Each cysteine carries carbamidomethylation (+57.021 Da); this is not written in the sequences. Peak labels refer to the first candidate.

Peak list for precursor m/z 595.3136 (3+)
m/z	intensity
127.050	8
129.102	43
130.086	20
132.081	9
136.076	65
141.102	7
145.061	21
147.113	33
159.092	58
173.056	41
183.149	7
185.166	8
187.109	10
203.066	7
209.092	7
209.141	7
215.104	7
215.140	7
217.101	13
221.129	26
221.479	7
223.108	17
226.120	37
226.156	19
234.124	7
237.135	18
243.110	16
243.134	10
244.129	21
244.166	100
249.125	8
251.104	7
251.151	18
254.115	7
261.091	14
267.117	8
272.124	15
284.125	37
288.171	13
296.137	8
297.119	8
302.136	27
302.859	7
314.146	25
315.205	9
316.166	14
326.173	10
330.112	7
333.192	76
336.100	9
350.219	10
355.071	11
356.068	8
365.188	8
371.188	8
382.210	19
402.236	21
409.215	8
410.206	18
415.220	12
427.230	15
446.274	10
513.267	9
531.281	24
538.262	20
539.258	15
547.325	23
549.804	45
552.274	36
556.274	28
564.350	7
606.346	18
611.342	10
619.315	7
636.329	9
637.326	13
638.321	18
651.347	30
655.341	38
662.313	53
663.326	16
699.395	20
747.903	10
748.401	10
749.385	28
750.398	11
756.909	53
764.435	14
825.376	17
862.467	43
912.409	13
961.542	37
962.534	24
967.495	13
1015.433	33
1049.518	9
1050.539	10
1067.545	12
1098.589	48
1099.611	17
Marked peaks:
- 147.113: y1
- 333.192: y2
- 446.274: y3
- 547.325: y4
- 749.385: y6
- 862.467: y7
- 961.542: y8
- 1098.589: y9
- 549.804: y9^2+
- 606.346: y10^2+
- 699.395: y12^2+
- 756.909: y13^2+
- 173.056: b2
- 272.124: b3
- 619.315: b12^2+
- 129.102: y1-18
- 130.086: y1-17
- 316.166: y2-17
- 747.903: y13-18^2+
- 748.401: y13-17^2+
- 254.115: b3-18
- 145.061: a2
- 244.129: a3
- 284.125: internal-VDS-18
- 302.136: internal-VDS
- 350.219: internal-VIH
- 415.220: internal-DSVI
- 159.092: imm W
Rank 1: DGVDSVIHVLSDTIWK
How sure: very high, 99%
Monoisotopic mass: 1782.9152 Da
Precursor error: +2.1 ppm
Intensity explained: 40%
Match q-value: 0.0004
Precursor neutral mass: 1782.919 Da

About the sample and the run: Protein cleavage by trypsin. Fragmentation mode: HCD.